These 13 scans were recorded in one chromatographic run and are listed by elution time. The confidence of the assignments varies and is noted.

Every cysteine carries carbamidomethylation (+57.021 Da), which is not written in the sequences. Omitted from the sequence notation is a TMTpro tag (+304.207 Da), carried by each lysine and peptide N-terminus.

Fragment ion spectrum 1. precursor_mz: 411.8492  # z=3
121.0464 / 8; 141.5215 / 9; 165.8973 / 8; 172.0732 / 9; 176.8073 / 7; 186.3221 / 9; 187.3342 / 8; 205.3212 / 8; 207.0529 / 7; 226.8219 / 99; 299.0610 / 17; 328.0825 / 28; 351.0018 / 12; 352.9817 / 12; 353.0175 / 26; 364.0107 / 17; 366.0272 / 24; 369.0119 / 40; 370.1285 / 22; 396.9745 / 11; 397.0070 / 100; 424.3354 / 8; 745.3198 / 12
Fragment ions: nothing assigned
ID: no confident match

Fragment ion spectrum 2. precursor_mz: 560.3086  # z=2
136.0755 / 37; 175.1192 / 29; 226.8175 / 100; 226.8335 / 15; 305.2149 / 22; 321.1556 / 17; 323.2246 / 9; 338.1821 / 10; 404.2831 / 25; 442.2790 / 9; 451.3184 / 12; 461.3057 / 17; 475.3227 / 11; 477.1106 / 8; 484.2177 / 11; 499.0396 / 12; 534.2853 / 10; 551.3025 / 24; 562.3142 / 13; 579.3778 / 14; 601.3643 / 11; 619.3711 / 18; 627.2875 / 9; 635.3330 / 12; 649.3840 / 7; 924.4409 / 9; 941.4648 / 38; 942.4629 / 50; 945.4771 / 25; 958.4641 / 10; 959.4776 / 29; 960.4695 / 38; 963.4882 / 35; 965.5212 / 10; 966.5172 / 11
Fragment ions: nothing assigned
ID: no peptide assigned

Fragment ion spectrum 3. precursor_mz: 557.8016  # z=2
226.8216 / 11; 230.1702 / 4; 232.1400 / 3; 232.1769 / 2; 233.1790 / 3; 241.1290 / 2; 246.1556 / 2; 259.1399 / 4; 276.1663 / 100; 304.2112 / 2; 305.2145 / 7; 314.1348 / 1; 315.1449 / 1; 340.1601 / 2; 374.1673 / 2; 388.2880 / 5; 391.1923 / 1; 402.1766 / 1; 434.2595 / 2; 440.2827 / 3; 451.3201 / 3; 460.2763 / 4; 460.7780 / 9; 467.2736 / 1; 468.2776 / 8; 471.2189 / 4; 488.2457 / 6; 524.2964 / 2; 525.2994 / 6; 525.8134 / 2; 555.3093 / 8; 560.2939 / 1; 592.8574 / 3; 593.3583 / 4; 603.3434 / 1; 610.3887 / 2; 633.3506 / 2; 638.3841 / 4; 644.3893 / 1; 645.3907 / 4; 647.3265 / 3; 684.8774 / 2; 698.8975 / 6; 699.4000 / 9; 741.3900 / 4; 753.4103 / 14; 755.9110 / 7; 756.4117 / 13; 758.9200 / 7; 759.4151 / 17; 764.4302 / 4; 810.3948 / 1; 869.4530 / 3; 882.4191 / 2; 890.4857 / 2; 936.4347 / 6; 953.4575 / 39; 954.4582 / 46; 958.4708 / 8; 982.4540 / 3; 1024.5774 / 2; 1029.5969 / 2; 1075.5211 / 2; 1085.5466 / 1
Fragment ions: nothing assigned
ID: no peptide assigned

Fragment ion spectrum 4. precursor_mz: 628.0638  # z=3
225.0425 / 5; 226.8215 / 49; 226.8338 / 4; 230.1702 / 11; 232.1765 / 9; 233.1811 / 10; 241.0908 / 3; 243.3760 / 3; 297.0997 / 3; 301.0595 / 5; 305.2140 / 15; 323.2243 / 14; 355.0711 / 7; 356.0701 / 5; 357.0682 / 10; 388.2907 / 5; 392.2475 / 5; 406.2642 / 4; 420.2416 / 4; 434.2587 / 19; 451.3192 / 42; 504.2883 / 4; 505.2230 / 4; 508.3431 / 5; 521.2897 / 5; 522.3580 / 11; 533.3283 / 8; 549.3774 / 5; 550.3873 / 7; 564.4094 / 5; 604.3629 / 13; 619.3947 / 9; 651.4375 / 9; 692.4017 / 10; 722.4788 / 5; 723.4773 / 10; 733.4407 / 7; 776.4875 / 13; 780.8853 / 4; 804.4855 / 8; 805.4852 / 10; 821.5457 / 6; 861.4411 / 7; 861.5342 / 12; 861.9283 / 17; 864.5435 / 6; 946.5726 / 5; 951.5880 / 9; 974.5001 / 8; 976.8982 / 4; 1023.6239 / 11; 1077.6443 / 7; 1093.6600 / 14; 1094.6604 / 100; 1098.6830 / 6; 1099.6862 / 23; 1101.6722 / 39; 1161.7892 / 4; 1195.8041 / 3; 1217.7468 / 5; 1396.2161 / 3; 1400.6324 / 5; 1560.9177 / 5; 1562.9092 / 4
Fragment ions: nothing assigned
ID: unassigned

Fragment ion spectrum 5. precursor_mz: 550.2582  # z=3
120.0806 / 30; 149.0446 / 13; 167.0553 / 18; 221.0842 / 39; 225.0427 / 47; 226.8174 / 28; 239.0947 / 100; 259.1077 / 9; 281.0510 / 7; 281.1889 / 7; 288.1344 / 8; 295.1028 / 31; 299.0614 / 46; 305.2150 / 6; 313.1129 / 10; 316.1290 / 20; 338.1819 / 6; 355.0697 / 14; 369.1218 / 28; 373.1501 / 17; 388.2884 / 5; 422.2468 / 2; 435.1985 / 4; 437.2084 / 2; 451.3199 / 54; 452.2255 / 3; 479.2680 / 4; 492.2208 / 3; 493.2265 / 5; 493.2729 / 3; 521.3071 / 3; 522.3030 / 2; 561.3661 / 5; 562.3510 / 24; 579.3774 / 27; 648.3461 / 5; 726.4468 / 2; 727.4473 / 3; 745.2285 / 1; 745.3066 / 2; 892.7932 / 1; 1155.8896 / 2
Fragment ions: nothing assigned
ID: not identified

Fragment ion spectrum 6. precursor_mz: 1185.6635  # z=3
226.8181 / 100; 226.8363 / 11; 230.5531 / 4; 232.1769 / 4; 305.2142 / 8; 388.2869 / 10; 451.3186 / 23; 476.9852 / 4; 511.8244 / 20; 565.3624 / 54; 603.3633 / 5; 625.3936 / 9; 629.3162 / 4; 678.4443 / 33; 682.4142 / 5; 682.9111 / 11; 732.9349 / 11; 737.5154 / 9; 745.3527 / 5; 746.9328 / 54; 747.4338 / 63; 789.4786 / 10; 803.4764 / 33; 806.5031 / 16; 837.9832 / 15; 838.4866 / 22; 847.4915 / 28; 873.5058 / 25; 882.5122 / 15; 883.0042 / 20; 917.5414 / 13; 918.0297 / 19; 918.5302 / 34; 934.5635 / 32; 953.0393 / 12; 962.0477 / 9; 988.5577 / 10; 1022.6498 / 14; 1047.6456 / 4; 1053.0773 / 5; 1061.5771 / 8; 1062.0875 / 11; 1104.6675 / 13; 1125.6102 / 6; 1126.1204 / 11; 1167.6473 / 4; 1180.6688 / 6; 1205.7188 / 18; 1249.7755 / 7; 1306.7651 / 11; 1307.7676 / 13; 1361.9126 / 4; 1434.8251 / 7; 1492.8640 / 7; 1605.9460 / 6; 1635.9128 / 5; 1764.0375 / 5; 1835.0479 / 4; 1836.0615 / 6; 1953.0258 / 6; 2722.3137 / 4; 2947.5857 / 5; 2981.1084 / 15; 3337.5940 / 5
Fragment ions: nothing assigned
ID: unidentified

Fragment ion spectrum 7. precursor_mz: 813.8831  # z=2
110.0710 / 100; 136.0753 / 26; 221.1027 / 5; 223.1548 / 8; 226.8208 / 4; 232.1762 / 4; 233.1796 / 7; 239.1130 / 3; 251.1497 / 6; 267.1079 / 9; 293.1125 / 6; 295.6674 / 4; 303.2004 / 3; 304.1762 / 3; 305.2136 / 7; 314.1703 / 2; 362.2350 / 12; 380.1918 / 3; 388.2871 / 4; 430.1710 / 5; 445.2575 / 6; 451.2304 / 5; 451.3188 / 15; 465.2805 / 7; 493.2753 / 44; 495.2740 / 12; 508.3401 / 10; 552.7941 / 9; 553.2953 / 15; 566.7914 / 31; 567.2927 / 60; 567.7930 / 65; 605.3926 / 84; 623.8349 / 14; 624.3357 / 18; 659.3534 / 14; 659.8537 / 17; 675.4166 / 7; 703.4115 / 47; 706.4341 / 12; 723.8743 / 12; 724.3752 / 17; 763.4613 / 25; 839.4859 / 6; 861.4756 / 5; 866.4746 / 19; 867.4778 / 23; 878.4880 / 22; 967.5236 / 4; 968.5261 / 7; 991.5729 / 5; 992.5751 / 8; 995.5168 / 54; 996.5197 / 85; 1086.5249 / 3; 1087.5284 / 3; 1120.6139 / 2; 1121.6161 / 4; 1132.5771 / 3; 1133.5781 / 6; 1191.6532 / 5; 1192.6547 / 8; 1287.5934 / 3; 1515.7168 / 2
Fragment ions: nothing assigned
ID: none found

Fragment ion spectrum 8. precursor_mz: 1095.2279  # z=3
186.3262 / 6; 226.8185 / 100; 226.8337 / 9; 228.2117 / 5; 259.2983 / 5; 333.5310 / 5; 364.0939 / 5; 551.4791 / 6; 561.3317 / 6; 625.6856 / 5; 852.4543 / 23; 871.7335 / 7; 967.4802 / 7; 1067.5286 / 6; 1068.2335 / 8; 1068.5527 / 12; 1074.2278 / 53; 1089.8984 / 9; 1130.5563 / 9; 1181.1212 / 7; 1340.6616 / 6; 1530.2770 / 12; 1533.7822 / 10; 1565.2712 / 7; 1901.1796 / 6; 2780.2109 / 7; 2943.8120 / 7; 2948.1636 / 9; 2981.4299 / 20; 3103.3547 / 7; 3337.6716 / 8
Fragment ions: nothing assigned
ID: unknown

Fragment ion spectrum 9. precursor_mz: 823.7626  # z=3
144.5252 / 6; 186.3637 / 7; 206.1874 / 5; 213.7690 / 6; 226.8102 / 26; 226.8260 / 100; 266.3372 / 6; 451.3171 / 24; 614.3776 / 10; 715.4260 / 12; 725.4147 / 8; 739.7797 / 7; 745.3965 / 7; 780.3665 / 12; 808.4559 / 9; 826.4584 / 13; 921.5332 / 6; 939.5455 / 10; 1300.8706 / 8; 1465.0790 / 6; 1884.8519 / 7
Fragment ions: nothing assigned
ID: no reliable match

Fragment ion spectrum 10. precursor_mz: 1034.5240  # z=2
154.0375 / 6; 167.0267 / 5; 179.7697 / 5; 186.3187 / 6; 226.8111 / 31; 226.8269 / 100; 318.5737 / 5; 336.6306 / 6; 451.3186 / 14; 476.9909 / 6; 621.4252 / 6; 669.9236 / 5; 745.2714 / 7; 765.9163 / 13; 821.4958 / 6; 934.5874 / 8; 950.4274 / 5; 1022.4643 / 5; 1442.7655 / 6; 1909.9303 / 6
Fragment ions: nothing assigned
ID: none found

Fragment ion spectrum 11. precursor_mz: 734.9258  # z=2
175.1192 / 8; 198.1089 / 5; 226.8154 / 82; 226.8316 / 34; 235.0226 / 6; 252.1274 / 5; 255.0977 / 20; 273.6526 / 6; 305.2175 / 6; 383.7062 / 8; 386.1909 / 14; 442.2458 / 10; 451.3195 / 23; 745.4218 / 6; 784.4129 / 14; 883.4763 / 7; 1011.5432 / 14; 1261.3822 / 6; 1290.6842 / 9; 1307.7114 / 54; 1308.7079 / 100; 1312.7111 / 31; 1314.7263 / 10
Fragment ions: nothing assigned
ID: unassigned

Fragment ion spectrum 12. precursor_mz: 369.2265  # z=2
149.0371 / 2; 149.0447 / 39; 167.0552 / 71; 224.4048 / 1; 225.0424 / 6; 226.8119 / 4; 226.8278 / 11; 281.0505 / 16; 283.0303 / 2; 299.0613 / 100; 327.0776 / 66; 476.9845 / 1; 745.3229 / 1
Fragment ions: nothing assigned
ID: no reliable match

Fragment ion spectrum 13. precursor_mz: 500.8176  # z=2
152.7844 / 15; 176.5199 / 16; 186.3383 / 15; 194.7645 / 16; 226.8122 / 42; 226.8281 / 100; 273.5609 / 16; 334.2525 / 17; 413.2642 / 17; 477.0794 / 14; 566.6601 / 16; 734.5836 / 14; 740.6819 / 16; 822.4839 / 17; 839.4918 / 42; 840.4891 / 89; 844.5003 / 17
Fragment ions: nothing assigned
ID: unidentified

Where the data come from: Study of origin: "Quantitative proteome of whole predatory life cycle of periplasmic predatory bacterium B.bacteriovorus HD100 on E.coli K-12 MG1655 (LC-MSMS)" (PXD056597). The specimen is from Bdellovibrio bacteriovorus HD100. Enzyme used for proteolysis: trypsin. Spectra were acquired on Orbitrap Fusion Lumos.